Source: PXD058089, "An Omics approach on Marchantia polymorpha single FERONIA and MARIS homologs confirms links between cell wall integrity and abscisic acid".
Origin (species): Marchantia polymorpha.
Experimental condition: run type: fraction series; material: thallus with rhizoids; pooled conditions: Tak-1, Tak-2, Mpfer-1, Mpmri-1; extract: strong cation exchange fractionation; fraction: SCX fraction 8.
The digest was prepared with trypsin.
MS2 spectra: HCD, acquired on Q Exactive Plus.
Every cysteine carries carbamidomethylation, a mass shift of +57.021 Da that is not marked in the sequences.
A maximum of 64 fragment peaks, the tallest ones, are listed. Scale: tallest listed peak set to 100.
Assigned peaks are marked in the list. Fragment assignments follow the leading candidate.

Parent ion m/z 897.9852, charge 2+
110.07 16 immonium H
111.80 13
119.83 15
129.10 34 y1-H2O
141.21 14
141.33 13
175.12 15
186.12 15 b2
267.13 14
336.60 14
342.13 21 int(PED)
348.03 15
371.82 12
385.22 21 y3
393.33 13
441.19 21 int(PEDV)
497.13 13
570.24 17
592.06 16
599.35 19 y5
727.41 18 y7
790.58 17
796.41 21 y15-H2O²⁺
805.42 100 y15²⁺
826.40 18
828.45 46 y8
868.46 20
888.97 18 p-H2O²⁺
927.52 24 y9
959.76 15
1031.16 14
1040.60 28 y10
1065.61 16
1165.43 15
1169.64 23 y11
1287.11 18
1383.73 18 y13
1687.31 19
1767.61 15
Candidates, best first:
#1 GKPEDVELVTGATIHTK | 99%
Modified residues: none; Matched intensity: 56%; Backbone bonds with an ion: 9 of 16; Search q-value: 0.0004; Species: Marchantia polymorpha; Order taken from the database: G1-K2, P3-E4, D5-V6, G11-A12, T13-I14, H15-K17